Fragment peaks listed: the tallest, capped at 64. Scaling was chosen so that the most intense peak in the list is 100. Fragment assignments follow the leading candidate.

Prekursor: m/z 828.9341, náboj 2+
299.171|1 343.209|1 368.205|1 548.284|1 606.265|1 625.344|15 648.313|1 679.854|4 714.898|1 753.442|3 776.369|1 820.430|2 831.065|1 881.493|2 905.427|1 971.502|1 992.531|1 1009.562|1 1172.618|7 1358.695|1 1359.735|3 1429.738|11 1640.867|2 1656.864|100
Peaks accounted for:
- 299.171: b3
- 343.209: y3
- 548.284: internal YQQK
- 606.265: internal WYQQ
- 625.344: y6
- 648.313: b5
- 679.854: y11^2+
- 753.442: y7
- 776.369: b6
- 820.430: precursor-NH3^2+
- 881.493: y8
- 992.531: y9-NH3
- 1009.562: y9
- 1172.618: y10
- 1358.695: y11
- 1429.738: y12
- 1656.864: precursor
Peptide: NLAWYQQKPGQAPR
Conf.: 0.99
Mods: none
Theoretical neutral mass: 1655.8532 Da
Mass error: +0.3 ppm
Explained intensity: 93%
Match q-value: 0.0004
Neutral mass: 1655.854 Da

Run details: Species sampled: Homo sapiens. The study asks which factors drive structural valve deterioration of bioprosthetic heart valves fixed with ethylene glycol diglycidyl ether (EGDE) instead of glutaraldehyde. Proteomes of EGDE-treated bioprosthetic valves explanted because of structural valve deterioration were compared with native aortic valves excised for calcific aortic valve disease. Digestion protease: trypsin. Spectra were acquired on maXis.